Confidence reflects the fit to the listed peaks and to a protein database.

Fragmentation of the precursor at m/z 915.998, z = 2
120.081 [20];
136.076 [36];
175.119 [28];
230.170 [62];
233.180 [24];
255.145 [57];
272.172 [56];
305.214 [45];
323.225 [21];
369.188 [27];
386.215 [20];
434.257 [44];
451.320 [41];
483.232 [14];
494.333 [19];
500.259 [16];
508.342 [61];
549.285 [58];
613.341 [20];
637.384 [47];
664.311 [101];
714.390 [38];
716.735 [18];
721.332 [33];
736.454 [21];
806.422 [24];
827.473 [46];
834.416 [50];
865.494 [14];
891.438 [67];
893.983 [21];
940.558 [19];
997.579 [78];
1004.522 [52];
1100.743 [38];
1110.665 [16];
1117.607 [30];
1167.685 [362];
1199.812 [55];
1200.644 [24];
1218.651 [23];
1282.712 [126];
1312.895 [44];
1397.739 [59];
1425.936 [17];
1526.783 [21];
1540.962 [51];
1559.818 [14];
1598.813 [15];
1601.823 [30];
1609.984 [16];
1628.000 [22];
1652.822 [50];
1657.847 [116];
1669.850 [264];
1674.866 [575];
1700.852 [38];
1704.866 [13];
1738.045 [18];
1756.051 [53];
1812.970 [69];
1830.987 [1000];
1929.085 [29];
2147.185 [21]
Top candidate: [TMTpro]-EDDGIGILTLNNPR
Conf.: high
Mods: a TMTpro tag on the N-terminus
Matched intensity: 56%
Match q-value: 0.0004
From protein: Ethylmalonyl-CoA decarboxylase (ECHDC1, A0A9F5J073)
Residues: 60-73
Order taken from the database: none
Peak annotations:
y1 175.12
y2 272.17
y3 386.22
y4 500.26
y5 613.34
y6 714.39
y7 827.47
y8 940.56
y9 997.58
y10 1110.67
y11 1167.69
y12 1282.71
y13 1397.74
b1 434.26
b2 549.29
b3 664.31
b4 721.33
b5 834.42
b6 891.44
b7 1004.52
b8 1117.61
b9 1218.65
b12 1559.82
y2-NH3 255.15
y3-NH3 369.19
y4-NH3 483.23
b9-H2O 1200.64
a5 806.42
prec 1830.99
tag ion 305.21

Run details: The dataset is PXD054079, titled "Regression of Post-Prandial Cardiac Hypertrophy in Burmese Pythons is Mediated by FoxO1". The sample analysed here came from Python bivittatus. Sample conditions: material: heart ventricle tissue; mixed: pooled feeding timepoints (TMT multiplex). Proteolytic enzyme: trypsin. The data come from Q Exactive HF-X. Where isotope peaks gave a fragment's charge, it was converted to its singly charged m/z.